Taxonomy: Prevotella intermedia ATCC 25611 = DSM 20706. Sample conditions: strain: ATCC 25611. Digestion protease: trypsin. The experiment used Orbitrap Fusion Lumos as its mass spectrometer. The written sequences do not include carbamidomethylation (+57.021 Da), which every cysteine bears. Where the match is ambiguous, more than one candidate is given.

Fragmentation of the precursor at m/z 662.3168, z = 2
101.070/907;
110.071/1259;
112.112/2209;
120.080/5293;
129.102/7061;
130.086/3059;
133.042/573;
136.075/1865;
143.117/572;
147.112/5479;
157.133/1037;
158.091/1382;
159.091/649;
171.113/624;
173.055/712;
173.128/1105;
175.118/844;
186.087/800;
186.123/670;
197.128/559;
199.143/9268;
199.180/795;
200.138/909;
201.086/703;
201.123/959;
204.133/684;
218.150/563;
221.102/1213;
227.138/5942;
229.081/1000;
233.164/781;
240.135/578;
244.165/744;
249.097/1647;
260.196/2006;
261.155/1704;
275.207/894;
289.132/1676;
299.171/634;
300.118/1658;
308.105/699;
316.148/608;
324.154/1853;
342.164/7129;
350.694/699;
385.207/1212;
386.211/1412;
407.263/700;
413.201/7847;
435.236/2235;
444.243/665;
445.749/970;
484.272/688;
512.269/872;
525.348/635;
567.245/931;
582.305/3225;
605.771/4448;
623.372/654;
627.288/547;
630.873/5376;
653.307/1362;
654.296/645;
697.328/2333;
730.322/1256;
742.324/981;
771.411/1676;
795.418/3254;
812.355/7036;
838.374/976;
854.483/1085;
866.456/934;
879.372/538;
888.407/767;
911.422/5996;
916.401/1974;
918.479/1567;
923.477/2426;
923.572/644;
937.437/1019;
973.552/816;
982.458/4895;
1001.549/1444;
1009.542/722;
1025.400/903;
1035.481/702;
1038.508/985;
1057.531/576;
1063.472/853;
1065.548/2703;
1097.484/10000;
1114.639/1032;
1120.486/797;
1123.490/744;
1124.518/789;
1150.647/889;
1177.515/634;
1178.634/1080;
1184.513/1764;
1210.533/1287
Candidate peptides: unknown
Neutral mass: 1322.619 Da